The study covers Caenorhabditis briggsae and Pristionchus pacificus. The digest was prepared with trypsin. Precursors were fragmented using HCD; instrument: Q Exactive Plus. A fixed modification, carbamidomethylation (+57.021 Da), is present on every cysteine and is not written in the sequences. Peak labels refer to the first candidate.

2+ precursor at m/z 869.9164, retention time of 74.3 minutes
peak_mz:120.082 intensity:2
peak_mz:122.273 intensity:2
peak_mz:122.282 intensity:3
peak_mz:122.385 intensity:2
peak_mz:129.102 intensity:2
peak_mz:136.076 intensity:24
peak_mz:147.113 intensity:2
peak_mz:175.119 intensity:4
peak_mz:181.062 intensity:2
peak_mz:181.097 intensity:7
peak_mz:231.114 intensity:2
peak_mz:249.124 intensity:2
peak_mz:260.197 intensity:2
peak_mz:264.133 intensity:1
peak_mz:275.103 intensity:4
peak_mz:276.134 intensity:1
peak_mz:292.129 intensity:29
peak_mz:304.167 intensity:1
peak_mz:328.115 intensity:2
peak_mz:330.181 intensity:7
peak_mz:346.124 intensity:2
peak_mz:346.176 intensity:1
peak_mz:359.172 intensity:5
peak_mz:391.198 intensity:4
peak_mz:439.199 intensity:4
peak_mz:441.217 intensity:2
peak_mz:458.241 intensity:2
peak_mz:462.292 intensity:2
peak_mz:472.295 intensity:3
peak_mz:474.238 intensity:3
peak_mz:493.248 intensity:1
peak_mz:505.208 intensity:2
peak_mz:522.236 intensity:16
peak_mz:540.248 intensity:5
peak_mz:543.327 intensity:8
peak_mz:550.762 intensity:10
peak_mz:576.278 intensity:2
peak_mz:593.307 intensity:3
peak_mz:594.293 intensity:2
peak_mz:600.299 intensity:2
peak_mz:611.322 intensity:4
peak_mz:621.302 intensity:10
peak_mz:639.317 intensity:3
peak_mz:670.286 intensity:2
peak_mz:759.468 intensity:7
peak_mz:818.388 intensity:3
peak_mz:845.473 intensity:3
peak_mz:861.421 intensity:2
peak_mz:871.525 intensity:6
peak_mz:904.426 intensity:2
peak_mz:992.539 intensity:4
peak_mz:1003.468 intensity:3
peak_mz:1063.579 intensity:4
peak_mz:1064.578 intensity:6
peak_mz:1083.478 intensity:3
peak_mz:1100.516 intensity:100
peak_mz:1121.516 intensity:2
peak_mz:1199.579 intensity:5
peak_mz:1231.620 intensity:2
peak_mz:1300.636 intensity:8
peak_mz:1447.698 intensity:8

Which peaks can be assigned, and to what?
| m/z | ion |
|---|---|
| 1100.516 | y10 |
| 292.129 | b2 |
| 136.076 | immonium Y |
| 522.236 | b4-H2O |
| 621.302 | b5-H2O |
| 550.762 | y10^2+ |
| 1447.698 | y13 |
| 543.327 | y5 |
| 1300.636 | y12 |
| 1199.579 | y11 |
| 540.248 | b4 |
| 439.199 | b3 |
| 275.103 | b2-NH3 |
| 175.119 | y1 |
| 611.322 | a5 |
| 472.295 | y4 |
| 1003.468 | y9 |
| 639.317 | b5 |
| 1083.478 | y10-NH3 |
| 818.388 | y7 |
| 120.082 | immonium F |
| 231.114 | int FT-H2O |
| 249.124 | int FT |
| 600.299 | y11^2+ |
| 904.426 | b8-NH3 |
| 276.134 | int QF |
| 264.133 | a2 |

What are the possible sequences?
YQFTVPGQCDAPTVR (99%)

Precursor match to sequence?
m/z (calc) = 869.9145; error = +2.2 ppm.

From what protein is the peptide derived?
non-specific serine/threonine protein kinase (WBGene00101247, A0A2A6BY02, Pristionchus pacificus), residues 5468 to 5482.

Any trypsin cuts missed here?
No.